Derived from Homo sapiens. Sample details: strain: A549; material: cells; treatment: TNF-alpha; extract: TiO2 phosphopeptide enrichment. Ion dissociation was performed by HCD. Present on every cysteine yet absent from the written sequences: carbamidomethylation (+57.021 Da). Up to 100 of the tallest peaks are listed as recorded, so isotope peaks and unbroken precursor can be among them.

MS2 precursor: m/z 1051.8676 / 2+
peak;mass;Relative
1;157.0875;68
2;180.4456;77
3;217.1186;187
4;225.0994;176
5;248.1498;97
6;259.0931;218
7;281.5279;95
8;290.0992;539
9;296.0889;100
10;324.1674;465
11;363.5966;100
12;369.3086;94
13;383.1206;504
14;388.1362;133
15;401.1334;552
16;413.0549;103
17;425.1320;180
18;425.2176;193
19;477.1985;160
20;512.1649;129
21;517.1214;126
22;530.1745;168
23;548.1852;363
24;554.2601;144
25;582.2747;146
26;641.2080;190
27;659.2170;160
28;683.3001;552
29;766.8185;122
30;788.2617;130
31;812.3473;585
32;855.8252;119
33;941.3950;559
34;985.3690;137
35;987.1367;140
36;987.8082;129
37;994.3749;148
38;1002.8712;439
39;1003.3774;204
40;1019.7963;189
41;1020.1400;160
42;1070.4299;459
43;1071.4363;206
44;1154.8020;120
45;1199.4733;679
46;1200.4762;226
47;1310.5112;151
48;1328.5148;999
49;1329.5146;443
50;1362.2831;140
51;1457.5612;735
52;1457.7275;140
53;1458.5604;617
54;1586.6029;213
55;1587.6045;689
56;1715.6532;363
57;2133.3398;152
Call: EEEEEEEEEEM[Oxidation]VAEESM
Match probability: 55%
Not ruled out: none
Neutral mass: 2101.721 Da
Matched peaks: 1586.60 [y13], 259.09 [b2 +EE], 388.14 [b3 +E]